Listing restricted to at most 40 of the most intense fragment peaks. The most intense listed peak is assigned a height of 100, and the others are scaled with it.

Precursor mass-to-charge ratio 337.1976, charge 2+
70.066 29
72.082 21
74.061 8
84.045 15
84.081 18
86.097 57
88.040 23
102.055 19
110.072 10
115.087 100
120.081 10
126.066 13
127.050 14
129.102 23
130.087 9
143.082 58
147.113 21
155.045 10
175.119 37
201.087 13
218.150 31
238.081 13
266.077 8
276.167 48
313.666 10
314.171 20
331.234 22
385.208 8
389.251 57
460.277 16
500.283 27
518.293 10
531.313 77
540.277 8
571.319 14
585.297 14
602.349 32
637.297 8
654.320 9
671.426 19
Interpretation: AAAEIAK [near certain]
Modified residues: none | Formula: C29H52N8O10 | Theoretical neutral mass: 672.3806 Da | Explained intensity: 56% | Cleavages seen: 6 of 6 | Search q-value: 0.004 | Precursor neutral mass: 672.381 Da
Identified fragments:
84.045	immonium E-H2O
84.081	immonium K-NH3
86.097	immonium L/I
102.055	immonium E
115.087	a2
129.102	y1-H2O
130.087	y1-NH3
143.082	b2
147.113	y1
201.087	internal AE
218.150	y2
314.171	internal AEI
331.234	y3
385.208	internal AAEI
460.277	y4
531.313	y5
602.349	y6

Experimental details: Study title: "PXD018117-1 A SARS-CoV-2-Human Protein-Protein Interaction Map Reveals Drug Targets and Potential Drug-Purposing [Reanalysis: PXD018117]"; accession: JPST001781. Digestion: trypsin. MS used: Q Exactive Plus.